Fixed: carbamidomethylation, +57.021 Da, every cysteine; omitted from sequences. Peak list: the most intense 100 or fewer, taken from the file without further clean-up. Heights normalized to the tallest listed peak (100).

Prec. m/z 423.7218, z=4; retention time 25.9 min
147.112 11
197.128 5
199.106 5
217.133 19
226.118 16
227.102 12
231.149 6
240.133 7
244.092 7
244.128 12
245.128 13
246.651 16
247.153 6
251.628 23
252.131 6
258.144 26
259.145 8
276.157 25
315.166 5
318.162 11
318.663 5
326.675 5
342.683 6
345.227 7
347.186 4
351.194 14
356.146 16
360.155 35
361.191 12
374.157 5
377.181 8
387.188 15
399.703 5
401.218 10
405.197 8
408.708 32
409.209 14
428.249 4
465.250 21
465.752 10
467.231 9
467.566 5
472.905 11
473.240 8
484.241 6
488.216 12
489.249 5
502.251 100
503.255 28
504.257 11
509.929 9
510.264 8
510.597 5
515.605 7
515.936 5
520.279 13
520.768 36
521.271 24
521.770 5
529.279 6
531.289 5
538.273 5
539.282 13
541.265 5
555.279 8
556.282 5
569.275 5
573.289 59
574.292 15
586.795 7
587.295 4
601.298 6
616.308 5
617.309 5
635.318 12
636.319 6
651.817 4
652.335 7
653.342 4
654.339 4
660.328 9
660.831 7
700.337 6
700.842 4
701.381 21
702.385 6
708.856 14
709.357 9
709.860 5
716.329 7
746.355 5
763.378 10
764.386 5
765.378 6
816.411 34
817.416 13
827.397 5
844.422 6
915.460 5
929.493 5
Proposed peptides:
#1 FKPFDQIDKAPEEK	near certain
Chemical formula: C78H118N18O24
Monoisotopic mass: 1690.8566 Da
Matched intensity: 80%
Bond coverage: 12 of 13
Species: Ferrimicrobium acidiphilum
Fragment assignments: 147.112 [y1], 276.157 [y2], 405.197 [y3], 502.251 [y4], 251.628 [y4 2+], 573.289 [y5], 701.381 [y6], 351.194 [y6 2+], 816.411 [y7], 408.708 [y7 2+], 929.493 [y8], 465.250 [y8 2+], 529.279 [y9 2+], 586.795 [y10 2+], 660.328 [y11 2+], 515.605 [y13 3+], 635.318 [b5], 318.162 [b5 2+], 763.378 [b6], 708.856 [b12 2+], 472.905 [b12 3+], 258.144 [y2-H2O], 387.188 [y3-H2O], 484.241 [y4-H2O], 555.279 [y5-H2O], 342.683 [y6-NH3 2+], 399.703 [y7-H2O 2+], 520.279 [y9-H2O 2+], 520.768 [y9-NH3 2+], 651.817 [y11-NH3 2+], 746.355 [b6-NH3], 345.227 [a3], 199.106 [int(PE-CO)], 217.133 [int(PF-CO)], 227.102 [int(PE)], 244.092 [int(DQ)], 244.128 [int(DK)], 245.128 [int(PF)], 315.166 [int(DKA)], 356.146 [int(PEE)], 360.155 [int(PFD)], 428.249 [int(IDKA)], 488.216 [int(PFDQ)], 601.298 [int(PFDQI)], 716.329 [int(PFDQID)], 252.131 [y4 2+ isotope], 259.145 [y2-H2O isotope], 318.663 [b5 2+ isotope], 409.209 [y7 2+ isotope], 465.752 [y8 2+ isotope], 473.240 [b12 3+ isotope], 503.255 [y4 isotope], 504.257 [y4 2nd isotope], 515.936 [y13 3+ isotope], 521.271 [y9-NH3 2+ isotope], 521.770 [y9-NH3 2+ 2nd isotope], 556.282 [y5-H2O isotope], 574.292 [y5 isotope], 587.295 [y10 2+ isotope], 636.319 [b5 isotope], 660.831 [y11 2+ isotope], 702.385 [y6 isotope], 709.357 [b12 2+ isotope], 709.860 [b12 2+ 2nd isotope], 764.386 [b6 isotope], 817.416 [y7 isotope]

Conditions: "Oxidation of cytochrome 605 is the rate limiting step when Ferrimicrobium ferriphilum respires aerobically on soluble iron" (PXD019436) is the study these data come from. This sample is of Ferrimicrobium acidiphilum DSM 19497 origin. Experimental condition: strain: DSM 19497; material: cells. The peptides result from digestion with trypsin. Instrument = Orbitrap Fusion; fragmentation = HCD.